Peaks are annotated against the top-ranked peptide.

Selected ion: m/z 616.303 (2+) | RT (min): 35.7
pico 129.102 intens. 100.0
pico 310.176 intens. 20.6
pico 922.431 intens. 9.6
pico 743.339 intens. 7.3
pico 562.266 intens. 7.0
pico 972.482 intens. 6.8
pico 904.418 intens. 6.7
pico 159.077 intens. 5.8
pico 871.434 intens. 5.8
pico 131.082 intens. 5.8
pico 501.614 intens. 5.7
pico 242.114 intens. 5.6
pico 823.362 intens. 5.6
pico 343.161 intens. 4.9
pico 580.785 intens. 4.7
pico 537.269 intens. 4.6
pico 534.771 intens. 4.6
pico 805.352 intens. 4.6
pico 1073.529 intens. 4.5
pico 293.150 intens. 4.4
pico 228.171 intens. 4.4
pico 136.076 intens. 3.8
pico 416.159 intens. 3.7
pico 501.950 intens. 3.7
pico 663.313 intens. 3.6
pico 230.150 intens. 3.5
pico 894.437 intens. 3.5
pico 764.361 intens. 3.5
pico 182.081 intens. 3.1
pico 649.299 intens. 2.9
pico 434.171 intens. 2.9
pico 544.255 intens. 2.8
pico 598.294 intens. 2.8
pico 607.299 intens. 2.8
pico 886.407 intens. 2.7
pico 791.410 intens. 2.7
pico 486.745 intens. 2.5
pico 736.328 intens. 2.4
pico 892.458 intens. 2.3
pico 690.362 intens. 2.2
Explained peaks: 131.082 is a2, 136.076 is imm. Y, 159.077 is b2, 182.081 is y1, 228.171 is int. VK, 230.150 is int. TK, 242.114 is b3-H2O, 293.150 is y2-NH3, 310.176 is y2, 343.161 is b4-H2O, 434.171 is int. C(cam)SSV, 486.745 is y8^2, 537.269 is y9^2, 580.785 is y10^2, 607.299 is p-H2O^2, 649.299 is b6, 736.328 is b7, 743.339 is y6, 805.352 is b8-H2O, 823.362 is b8, 871.434 is y7, 894.437 is a9, 904.418 is b9-H2O, 922.431 is b9, 972.482 is y8, 1073.529 is y9
First choice: ASTTKC(cam)SSVKY
How sure: 99%
PTMs: carbamidomethylation on C6
Bond coverage: 10 of 10
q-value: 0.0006
Neutral mass: 1230.591 Da
Termini: one end was not made by the enzyme
Stretches of unproven order: none

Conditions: Digestion: Asp-N. Acquisition details: instrument Orbitrap Exploris 480, fragmentation HCD.